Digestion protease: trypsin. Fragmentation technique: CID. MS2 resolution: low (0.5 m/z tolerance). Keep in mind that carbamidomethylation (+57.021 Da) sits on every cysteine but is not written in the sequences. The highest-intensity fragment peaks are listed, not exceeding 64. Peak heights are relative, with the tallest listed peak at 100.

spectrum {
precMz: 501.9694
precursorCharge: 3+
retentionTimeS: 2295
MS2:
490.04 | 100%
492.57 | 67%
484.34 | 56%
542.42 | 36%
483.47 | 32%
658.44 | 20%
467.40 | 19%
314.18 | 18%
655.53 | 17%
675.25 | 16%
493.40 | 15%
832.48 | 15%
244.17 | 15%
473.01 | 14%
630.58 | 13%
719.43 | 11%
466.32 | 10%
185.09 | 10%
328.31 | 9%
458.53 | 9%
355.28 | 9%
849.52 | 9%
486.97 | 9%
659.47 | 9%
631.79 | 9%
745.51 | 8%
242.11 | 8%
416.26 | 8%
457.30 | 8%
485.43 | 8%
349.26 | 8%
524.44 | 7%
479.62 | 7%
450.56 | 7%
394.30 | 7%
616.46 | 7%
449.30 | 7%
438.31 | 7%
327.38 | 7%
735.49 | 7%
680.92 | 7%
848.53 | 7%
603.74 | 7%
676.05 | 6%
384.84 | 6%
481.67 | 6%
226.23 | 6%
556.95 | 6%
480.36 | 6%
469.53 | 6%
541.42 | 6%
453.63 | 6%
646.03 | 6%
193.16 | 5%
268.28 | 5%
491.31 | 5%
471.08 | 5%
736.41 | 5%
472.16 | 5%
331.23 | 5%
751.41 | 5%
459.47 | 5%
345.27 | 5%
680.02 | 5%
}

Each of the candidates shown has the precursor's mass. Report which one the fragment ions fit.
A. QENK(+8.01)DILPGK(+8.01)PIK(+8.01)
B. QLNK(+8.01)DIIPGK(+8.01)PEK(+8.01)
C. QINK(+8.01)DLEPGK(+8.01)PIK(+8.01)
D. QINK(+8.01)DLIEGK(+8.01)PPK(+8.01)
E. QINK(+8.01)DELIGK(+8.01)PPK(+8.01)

E

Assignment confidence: 0.99
Annotated peaks: 242.11 b2, 328.31 y6^2 or a3, 349.26 y3, 384.84 y7^2, 467.40 y4-H2O, 473.01 b8-H2O^2, 492.57 b4, 493.40 b4+i, 524.44 y5-H2O, 542.42 y5, 655.53 y6, 849.52 b7